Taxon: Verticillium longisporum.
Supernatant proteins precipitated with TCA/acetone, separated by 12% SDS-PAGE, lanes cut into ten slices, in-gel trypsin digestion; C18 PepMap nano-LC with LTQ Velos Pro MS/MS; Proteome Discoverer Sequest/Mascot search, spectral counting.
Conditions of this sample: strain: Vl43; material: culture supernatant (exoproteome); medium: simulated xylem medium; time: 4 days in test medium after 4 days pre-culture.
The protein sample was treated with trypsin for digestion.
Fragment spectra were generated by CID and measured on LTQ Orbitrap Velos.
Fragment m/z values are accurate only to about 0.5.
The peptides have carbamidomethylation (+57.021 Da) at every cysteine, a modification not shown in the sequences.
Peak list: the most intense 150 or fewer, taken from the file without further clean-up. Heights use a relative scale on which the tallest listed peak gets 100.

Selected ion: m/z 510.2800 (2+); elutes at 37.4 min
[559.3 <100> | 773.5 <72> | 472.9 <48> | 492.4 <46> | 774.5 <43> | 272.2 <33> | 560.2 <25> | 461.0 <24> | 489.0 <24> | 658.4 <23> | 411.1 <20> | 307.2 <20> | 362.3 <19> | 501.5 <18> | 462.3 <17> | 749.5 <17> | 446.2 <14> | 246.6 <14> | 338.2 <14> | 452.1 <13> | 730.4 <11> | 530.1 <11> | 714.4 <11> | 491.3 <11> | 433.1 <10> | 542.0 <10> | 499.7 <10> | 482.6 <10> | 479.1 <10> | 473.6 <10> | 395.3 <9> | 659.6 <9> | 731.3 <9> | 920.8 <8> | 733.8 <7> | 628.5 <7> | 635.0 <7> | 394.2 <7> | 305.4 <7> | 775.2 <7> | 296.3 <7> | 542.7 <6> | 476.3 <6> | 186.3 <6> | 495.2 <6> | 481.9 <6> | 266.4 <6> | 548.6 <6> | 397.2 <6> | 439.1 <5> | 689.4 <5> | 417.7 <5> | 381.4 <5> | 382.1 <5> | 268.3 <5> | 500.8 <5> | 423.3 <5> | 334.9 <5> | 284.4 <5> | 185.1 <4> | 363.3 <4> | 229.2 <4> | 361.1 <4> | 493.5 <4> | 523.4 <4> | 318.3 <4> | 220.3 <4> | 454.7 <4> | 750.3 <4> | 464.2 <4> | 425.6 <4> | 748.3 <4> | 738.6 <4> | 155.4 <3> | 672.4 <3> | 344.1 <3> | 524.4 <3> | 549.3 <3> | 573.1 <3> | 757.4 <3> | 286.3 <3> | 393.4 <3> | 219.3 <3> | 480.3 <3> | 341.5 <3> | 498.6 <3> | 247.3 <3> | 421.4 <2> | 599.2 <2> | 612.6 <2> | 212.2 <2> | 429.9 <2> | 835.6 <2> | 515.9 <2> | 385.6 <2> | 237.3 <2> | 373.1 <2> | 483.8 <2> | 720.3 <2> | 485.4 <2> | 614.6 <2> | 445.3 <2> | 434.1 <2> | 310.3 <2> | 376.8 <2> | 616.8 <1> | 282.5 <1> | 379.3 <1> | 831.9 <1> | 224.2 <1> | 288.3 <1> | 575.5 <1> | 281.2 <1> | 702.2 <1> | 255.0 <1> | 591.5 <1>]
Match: VFDVSSIPR
P(correct): 99%
Mods: none
Formula: C46H74N12O14
Monoisotopic mass: 1018.5447 Da
Matched intensity: 39%
Bonds covered: 4 of 8
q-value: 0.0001
Observed mass: 1018.545 Da
Labelled peaks: 272.2 y2, 559.3 y5, 658.4 y6, 773.5 y7, 247.3 b2, 362.3 b3, 748.3 b7, 229.2 b2-H2O, 344.1 b3-H2O, 530.1 b5-H2O, 730.4 b7-H2O, 461.0 y8^2 or b4, 501.5 precursor-H2O^2, 363.3 b3 13C, 560.2 y5 13C, 659.6 y6 13C, 774.5 y7 13C